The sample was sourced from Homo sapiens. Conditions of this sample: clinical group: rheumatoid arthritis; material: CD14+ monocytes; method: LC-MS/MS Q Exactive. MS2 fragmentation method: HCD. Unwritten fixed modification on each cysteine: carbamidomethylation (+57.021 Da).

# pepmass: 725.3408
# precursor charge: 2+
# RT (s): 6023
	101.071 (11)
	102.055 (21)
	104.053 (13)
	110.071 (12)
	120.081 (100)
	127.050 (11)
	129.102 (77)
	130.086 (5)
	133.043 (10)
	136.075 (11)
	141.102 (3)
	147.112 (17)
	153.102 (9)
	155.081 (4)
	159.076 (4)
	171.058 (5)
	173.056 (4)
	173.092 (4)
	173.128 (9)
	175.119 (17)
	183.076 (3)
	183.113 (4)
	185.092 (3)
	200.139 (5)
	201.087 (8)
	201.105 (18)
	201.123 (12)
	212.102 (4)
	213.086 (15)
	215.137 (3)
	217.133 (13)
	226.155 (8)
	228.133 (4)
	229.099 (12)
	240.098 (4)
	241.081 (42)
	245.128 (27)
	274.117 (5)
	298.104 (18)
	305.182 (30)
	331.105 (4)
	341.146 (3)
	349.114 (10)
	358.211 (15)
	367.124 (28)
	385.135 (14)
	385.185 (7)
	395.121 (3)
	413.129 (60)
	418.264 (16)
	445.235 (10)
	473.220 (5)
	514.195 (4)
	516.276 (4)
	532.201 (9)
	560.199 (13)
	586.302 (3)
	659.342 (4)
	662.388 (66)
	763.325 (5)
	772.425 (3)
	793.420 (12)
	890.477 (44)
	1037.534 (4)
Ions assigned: 101.071 = immonium Q, 102.055 = immonium E, 104.053 = immonium M, 120.081 = immonium F, 129.102 = y1-H2O, 130.086 = y1-NH3, 147.112 = y1, 159.076 = int SA, 173.056 = int GD, 200.139 = y2-H2O, 201.105 = int PM-CO, 201.123 = y2-NH3, 213.086 = a2, 217.133 = int FP-CO, 229.099 = int PM, 241.081 = b2, 245.128 = int FP, 298.104 = b3, 305.182 = y3, 358.211 = int PFI, 385.135 = a4, 395.121 = b4-H2O, 413.129 = b4, 418.264 = y4, 473.220 = int FPMP, 532.201 = a5, 560.199 = b5, 586.302 = int PMPFI, 662.388 = y6, 793.420 = y7, 890.477 = y8, 1037.534 = y9
Candidate peptides:
- (-17.03)-QEGDFPMPFISAK [99%]
Mods: cyclisation to pyroglutamate on the N-terminus
Molecular formula: C67H96N14O20S
Error: +1.7 ppm
From protein: Immunoglobulin alpha Fc receptor (FCAR, P24071)
Position in protein: 22-34
Protein's organism: Homo sapiens
Precursor neutral mass: 1448.667 Da